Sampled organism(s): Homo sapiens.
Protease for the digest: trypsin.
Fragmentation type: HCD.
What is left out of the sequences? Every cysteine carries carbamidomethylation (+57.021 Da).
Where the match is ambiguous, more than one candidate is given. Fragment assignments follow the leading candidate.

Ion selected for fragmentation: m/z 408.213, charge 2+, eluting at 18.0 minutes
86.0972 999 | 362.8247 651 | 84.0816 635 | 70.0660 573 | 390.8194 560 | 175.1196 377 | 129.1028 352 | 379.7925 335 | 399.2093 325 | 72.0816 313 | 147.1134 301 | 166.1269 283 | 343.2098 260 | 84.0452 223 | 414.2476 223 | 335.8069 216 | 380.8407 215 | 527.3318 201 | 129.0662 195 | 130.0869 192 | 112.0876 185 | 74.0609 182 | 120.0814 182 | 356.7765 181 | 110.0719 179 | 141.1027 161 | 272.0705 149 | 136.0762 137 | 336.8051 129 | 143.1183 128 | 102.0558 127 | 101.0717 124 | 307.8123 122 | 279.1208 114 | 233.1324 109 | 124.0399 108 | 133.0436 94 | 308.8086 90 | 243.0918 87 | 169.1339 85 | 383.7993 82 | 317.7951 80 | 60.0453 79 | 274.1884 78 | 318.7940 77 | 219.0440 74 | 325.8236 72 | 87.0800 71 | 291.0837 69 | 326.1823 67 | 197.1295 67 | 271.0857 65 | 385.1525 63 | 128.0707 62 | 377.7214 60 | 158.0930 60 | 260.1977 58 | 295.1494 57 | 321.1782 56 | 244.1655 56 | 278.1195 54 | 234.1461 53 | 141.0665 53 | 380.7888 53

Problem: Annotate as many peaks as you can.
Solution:
| m/z | ion |
|---|---|
| 70.0660 | P immonium |
| 84.0452 | Q-NH3 immonium |
| 86.0972 | L/I immonium |
| 101.0717 | a1 |
| 112.0876 | R-NH3 immonium |
| 133.0436 | C(cam) immonium |
| 158.0930 | y1-NH3 |
| 175.1196 | y1 |
| 271.0857 | b2-H2O |
| 272.0705 | b2-NH3 |
| 326.1823 | y3-NH3 |
| 343.2098 | y3 |
| 385.1525 | b3-NH3 |
| 399.2093 | precursor-H2O^2 |
| 414.2476 | y4 |
| 527.3318 | y5 |

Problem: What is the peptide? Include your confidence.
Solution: QCLAPAR - high